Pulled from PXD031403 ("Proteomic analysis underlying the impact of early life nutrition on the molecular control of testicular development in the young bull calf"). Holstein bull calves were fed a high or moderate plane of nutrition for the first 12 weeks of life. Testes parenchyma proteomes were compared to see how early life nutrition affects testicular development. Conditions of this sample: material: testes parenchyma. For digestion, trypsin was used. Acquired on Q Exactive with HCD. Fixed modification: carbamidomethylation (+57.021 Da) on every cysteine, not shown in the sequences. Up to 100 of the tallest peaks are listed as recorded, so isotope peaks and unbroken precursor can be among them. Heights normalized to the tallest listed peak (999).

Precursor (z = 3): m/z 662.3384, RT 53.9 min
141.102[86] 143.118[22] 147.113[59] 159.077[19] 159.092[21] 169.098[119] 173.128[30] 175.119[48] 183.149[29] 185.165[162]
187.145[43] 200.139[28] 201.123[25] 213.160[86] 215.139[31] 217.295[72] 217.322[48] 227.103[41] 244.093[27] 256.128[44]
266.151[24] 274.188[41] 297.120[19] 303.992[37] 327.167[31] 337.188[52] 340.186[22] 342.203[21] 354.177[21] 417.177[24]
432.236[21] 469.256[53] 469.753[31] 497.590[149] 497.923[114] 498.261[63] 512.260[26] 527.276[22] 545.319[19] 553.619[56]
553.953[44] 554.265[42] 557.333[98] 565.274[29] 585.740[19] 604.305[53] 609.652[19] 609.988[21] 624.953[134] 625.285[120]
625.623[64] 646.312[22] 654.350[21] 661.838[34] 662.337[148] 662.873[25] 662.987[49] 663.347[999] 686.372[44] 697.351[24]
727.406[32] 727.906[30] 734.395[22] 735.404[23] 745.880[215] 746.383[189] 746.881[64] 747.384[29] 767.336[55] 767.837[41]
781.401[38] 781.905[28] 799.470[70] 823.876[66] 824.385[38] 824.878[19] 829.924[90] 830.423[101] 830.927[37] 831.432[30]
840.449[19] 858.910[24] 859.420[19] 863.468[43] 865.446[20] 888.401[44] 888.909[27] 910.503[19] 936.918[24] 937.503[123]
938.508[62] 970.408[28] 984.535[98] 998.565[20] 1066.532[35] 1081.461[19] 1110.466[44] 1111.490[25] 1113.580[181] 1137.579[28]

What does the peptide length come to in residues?
It has 21 residues.

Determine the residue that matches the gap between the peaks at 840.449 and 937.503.
Observed 97.054, residue mass 97.053, matched to proline (P).

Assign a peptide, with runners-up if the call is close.
#1 SAPAPAPAGGAAEPSAHLWAR	0.99

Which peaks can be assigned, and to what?
159.077 -> b2, 159.092 -> immonium W, 175.119 -> y1, 256.128 -> b3, 266.151 -> internal PAP, 327.167 -> b4, 337.188 -> internal APAP, 354.177 -> internal PAGGA, 432.236 -> y3, 469.256 -> y8^2, 469.753 -> y8^2 13C, 545.319 -> y4, 609.652 -> y19^3, 609.988 -> y19^3 13C, 662.337 -> p^3, 697.351 -> y14^2, 745.880 -> y15^2, 746.383 -> y15^2 13C, 746.881 -> y15^2 13C2, 747.384 -> y15^2 13C3, 781.401 -> y16^2, 781.905 -> y16^2 13C, 829.924 -> y17^2, 830.423 -> b11-H2O, 831.432 -> b11-H2O 13C, 840.449 -> y7, 865.446 -> y18^2, 937.503 -> y8, 938.508 -> y8 13C, 1066.532 -> y9, 1137.579 -> y10